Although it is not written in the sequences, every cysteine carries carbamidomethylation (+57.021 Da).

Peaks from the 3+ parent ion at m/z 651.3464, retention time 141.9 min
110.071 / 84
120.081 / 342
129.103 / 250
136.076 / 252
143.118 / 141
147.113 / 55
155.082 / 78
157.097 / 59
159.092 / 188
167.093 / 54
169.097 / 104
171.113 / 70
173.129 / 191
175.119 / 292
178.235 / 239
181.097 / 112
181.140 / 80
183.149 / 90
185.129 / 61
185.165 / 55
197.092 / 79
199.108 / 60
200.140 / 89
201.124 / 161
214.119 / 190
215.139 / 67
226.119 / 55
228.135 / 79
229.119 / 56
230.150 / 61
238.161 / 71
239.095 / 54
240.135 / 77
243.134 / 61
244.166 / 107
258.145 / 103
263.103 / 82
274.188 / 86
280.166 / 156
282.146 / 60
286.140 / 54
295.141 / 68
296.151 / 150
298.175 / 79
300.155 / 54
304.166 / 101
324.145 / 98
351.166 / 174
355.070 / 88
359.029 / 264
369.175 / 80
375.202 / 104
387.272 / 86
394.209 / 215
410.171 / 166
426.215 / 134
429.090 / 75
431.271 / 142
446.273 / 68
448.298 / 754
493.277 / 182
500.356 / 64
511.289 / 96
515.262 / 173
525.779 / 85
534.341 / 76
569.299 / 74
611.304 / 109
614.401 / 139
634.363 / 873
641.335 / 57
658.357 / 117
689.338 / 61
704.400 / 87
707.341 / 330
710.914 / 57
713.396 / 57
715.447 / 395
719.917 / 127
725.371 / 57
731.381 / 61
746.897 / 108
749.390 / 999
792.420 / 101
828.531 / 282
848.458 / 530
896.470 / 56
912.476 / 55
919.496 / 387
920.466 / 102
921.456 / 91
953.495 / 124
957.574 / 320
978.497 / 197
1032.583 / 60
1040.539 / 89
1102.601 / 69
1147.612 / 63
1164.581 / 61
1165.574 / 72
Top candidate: VNPTVFFDIAVDGEPLGR(+6)
Posterior probability: 99%
Close rivals: -
Modified residues: a heavy SILAC label on R18
Formula: C83[13C]6H136N22O27
Precursor error: +1.4 ppm
Bonds covered: 12 of 17
Protein: Peptidyl-prolyl cis-trans isomerase A (PPIA, P62937)
Taxon: Homo sapiens
Explained peaks: 181.140 -> y1 | 238.161 -> y2 | 448.298 -> y4 | 634.363 -> y6 | 749.390 -> y7 | 375.202 -> y7(2+) | 848.458 -> y8 | 919.496 -> y9 | 1032.583 -> y10 | 1147.612 -> y11 | 214.119 -> b2 | 511.289 -> b5 | 658.357 -> b6 | 431.271 -> y4-NH3 | 280.166 -> y5-H2O(2+) | 731.381 -> y7-H2O | 197.092 -> b2-NH3 | 394.209 -> b4-H2O | 493.277 -> b5-H2O | 641.335 -> b6-NH3 | 286.140 -> internal-AVD | 298.175 -> internal-PTV | 300.155 -> internal-DIA | 410.171 -> internal-FFD | 707.341 -> internal-PTVFFD | 120.081 -> F immonium

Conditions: Taxonomy: Homo sapiens. Sample details: material: nucleus pulposus; clinical group: adolescent idiopathic scoliosis (young, non-degenerated); treatment: ex vivo explant culture with heavy arginine and lysine in hypoxia (1% oxygen); time: 7 days; medium: arginine- and lysine-free alpha-MEM with 10% dialysed FBS, Arg6 and Lys4. The digest was prepared with trypsin. Spectra were acquired by HCD fragmentation; the instrument was Orbitrap Fusion Lumos.